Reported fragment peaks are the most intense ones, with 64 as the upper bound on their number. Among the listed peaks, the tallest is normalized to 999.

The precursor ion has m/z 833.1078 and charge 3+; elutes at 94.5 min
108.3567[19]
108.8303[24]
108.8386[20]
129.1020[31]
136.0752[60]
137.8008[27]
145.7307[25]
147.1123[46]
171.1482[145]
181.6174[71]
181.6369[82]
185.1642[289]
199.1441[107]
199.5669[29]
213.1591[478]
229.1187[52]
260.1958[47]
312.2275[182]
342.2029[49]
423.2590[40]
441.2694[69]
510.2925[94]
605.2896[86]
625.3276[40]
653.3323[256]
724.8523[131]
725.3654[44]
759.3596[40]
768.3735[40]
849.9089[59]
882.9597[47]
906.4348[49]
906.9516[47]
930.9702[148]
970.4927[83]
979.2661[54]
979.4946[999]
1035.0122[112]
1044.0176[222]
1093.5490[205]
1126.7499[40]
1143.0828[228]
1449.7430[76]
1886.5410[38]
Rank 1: LVVVEPPQGEPTRDEIIDSYIK 99%
Monoisotopic mass: 2496.3112 Da
Error: -3.8 ppm
Backbone bonds with an ion: 10 of 21
Precursor neutral mass: 2496.302 Da
Peptide ends: one end was not made by the enzyme
Residues the ladder does not order: L1-V2, P7-E10, P11-D18
Labelled peaks: 129.1020 y1-H2O | 136.0752 Y immonium | 147.1123 y1 | 171.1482 int. VV-CO | 185.1642 a2 | 199.1441 int. VV | 213.1591 b2 | 229.1187 int. VE | 260.1958 y2 | 312.2275 b3 | 342.2029 int. IID | 423.2590 y3 | 510.2925 y4 | 930.9702 y16^2 | 970.4927 y17-H2O^2 | 979.4946 y17^2 | 1035.0122 y18-H2O^2 | 1044.0176 y18^2 | 1093.5490 y19^2 | 1143.0828 y20^2 | 1449.7430 y12

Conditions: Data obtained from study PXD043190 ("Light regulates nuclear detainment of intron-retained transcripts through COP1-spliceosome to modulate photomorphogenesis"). Biological source: Arabidopsis thaliana. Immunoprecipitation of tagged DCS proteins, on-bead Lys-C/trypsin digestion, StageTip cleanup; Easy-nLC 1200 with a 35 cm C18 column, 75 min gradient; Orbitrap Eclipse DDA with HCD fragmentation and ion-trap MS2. Sample details: genotype: DCS2 overexpression (YFP tag); treatment: immunoprecipitation bait DCS2 (YFP tag). The proteins were cleaved with trypsin. Fragmented using HCD.